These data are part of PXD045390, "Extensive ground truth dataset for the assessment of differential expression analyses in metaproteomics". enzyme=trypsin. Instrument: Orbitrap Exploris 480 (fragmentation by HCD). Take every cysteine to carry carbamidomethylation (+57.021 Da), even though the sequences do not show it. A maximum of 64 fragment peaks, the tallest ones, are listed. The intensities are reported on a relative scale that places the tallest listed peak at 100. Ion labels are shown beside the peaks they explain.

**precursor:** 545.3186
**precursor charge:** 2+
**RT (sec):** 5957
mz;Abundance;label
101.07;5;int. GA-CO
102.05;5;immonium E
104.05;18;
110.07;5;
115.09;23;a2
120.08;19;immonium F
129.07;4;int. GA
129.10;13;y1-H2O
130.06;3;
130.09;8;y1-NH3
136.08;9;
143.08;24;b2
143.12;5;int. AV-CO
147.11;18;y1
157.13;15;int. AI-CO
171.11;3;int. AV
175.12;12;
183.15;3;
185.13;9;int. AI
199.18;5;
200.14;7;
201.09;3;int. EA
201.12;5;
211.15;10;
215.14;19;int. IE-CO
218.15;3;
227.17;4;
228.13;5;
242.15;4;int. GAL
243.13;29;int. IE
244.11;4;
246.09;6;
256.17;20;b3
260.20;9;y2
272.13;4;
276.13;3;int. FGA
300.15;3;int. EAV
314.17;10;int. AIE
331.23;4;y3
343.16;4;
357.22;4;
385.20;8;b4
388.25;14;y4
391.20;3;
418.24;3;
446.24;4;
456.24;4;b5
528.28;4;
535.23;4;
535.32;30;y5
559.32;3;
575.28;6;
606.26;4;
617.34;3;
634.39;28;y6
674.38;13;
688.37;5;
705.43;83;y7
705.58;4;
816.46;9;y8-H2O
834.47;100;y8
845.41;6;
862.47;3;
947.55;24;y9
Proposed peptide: AAIEAVFGALK
Match confidence: 99%
Mods: none
Calculated monoisotopic mass: 1088.6230 Da
Precursor mass error: -0.3 ppm
Precursor neutral mass: 1088.623 Da
Residues the ladder does not order: none